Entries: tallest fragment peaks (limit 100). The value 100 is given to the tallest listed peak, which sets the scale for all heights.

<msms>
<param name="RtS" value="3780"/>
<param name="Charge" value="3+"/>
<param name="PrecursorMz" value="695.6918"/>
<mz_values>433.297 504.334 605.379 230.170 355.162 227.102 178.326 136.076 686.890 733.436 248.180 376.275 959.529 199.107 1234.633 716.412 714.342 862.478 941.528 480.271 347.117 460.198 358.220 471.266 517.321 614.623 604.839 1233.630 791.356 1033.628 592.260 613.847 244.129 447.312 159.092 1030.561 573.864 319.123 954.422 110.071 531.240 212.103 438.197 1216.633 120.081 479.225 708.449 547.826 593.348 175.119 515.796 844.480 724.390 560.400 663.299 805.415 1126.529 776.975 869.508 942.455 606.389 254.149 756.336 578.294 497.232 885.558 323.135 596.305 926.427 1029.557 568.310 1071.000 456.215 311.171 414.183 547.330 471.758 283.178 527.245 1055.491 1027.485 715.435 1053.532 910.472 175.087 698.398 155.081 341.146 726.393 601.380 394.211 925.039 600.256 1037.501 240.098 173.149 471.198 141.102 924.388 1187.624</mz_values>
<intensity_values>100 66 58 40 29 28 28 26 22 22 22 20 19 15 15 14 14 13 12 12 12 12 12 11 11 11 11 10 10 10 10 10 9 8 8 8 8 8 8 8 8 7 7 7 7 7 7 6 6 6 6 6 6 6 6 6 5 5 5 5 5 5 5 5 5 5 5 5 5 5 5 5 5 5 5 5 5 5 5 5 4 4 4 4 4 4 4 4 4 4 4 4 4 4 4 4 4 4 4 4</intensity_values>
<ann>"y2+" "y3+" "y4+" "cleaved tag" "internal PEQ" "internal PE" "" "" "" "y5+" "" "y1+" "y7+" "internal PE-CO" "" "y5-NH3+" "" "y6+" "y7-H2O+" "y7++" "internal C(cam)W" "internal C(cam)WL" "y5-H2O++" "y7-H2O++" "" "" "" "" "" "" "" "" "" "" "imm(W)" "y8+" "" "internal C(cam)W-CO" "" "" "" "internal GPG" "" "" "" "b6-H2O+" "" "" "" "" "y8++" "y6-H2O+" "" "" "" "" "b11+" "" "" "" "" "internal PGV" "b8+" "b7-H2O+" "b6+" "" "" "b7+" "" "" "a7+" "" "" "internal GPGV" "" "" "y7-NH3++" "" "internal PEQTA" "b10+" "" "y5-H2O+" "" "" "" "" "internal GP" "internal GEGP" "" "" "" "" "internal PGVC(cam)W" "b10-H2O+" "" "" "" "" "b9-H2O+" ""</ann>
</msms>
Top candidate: VGEGPGVC(cam)WLAPEQTAGK(tmt)
Confidence: 99%
Also possible: none in contention
PTMs: carbamidomethylation on C8 and a TMT 6/10/11-plex tag on K18 | Formula: C89[13C]4H146N23[15N]O28S | Calculated monoisotopic mass: 2084.0564 Da | Precursor error: -1.3 ppm | Matched intensity: 58% | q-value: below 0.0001 | Source protein: Aminopeptidase B (RNPEP, Q9H4A4) | Residues: 144-161 | Protein's organism: Homo sapiens | Measured neutral mass: 2084.054 Da

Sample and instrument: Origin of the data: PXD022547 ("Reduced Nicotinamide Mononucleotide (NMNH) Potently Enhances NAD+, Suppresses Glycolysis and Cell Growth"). Sample from Homo sapiens. Conditions of this sample: material: cultured cells. Proteolysis: trypsin. MS2 spectra: HCD, acquired on Orbitrap Fusion Lumos.